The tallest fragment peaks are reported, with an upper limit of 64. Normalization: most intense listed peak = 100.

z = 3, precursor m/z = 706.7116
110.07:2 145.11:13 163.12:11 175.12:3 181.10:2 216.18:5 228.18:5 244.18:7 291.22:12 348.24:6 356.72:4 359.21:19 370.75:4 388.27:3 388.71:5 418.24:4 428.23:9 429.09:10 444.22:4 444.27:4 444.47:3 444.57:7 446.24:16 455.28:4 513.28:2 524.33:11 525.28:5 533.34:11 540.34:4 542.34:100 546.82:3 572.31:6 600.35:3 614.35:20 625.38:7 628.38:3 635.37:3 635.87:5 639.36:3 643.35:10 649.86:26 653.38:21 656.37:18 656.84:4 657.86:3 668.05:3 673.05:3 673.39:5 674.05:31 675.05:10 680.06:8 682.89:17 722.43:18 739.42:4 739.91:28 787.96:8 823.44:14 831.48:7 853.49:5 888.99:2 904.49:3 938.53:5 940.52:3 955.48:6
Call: (+144.10)-VDSPLPSDK(+144.10)APT(+79.97)PPGK(+144.10)
Match confidence: 99%
Elemental formula: C83[13C]9H153N21[15N]3O30P
Calculated monoisotopic mass: 2117.1135 Da
Bond coverage: 10 of 15
Taxon: Homo sapiens
Peak assignments: 542.34 is y(4), 674.05 is parent-H3PO4+++, 739.91 is b(12)-H3PO4++, 649.86 is b(10)++, 614.35 is b(9)++, 359.21 is b(2), 656.37 is b(5), 722.43 is y(6)-H3PO4, 682.89 is y(11)-H3PO4++, 446.24 is b(3), 145.11 is cleaved tag, 291.22 is y(1), 533.34 is y(8)-H3PO4++, 524.33 is y(4)-H2O, 643.35 is internal PSDK(+144.10)A, 428.23 is b(3)-H2O, 787.96 is y(13)-H3PO4++, 831.48 is y(14)-H3PO4++, 625.38 is y(5)-H3PO4, 244.18 is b(1), 572.31 is internal PSDK(+144.10), 348.24 is y(2), 955.48 is b(8), 525.28 is b(4)-H2O, 216.18 is a(1), 418.24 is a(3), 628.38 is a(5), 888.99 is y(15)-H3PO4++

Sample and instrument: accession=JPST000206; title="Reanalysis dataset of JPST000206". Source species: Homo sapiens. The sample: strain: HCT116; material: cells; extract: IMAC phosphopeptide enrichment; itraq mix: metastatic clone (116, 117) and non-metastatic parent clone (114, 115). The peptides result from digestion with trypsin. Tandem mass spectra were obtained on LTQ Orbitrap Velos.